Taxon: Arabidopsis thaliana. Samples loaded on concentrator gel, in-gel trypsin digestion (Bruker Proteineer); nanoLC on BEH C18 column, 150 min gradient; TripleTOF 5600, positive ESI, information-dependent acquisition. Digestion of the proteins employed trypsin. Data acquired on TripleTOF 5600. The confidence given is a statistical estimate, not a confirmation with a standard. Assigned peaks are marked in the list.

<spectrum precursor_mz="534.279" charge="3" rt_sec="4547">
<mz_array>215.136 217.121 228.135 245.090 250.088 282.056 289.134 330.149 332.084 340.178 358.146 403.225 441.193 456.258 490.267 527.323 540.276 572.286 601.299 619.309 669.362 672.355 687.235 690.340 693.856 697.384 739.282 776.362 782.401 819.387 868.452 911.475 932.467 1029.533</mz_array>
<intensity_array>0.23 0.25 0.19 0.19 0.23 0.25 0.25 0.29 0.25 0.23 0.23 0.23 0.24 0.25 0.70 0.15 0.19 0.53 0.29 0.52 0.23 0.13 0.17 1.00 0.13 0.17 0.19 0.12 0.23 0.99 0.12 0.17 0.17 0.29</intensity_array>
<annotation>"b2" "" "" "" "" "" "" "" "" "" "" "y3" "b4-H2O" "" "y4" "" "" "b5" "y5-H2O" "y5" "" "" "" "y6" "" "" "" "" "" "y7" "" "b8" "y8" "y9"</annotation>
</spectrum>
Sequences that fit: {"TLDELPLEAESVER": "99%"}
Modified residues: none | Chemical formula: C68H113N17O27 | Monoisotopic mass: 1599.7992 Da | Explained intensity: 55% | Cleavages seen: 8 of 13 | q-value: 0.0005 | Residues the ladder does not order: T1-L2, D3-L5, V12-R14